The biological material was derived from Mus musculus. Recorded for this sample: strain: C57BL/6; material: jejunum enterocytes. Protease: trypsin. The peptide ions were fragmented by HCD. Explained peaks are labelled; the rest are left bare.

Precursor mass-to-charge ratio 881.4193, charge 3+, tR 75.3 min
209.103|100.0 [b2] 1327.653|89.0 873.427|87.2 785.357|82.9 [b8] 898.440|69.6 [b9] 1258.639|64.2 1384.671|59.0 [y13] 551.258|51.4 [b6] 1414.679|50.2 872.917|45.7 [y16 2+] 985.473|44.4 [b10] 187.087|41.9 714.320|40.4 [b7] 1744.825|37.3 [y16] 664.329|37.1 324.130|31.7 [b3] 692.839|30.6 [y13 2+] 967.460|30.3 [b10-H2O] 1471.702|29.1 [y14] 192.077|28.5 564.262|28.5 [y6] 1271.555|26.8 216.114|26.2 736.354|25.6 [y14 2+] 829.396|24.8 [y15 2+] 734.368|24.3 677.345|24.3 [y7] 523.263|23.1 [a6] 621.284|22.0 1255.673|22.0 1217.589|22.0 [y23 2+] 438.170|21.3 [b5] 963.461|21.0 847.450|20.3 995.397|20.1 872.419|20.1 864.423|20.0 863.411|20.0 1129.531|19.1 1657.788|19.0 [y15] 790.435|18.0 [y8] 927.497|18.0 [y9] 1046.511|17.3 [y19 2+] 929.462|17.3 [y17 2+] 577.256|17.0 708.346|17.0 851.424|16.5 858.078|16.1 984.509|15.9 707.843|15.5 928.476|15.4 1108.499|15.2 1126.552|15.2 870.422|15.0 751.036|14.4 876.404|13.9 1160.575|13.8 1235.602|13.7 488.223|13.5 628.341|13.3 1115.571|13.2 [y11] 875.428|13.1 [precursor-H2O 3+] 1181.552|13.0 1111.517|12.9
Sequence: AHDGGIYAISWSPD(+57.02)STHLLSASGDK
Probability correct: 55%
Other contenders: AHDGGIYAISWSPDSTHLLSASGD(+57.02)K, 10%
Measured neutral mass: 2641.236 Da